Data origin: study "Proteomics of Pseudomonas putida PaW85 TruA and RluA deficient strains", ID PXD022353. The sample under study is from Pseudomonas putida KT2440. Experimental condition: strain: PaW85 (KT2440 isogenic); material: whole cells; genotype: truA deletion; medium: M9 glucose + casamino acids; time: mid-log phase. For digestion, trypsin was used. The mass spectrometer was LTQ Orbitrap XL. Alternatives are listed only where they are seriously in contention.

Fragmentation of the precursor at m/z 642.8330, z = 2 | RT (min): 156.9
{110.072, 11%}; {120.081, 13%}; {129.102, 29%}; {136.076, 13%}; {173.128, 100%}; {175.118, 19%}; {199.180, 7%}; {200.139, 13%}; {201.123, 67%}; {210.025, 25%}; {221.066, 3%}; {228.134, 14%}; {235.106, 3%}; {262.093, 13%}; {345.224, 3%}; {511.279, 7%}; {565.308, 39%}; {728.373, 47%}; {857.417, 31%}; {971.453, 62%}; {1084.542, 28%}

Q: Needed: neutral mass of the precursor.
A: 1283.651 Da, obtained as 2 × (m/z − 1.00728).

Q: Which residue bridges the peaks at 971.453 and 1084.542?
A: gap=113.089; residue=leucine or isoleucine (L/I); residue mass=113.084

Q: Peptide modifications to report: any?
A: No.

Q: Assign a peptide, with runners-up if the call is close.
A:
1. SLLNEYGYGLR 99%

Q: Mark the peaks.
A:
mz,ion
136.076,Imm-Y
173.128,a2
175.118,y1
200.139,int(LN-CO)
201.123,b2
228.134,int(LN)
345.224,y3
565.308,y5
728.373,y6
857.417,y7
971.453,y8
1084.542,y9

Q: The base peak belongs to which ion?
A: Ion: a2. m/z: 173.128. Corresponds to the first 2 residues (SL), charge 1+, minus CO.

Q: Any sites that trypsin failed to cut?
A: Zero.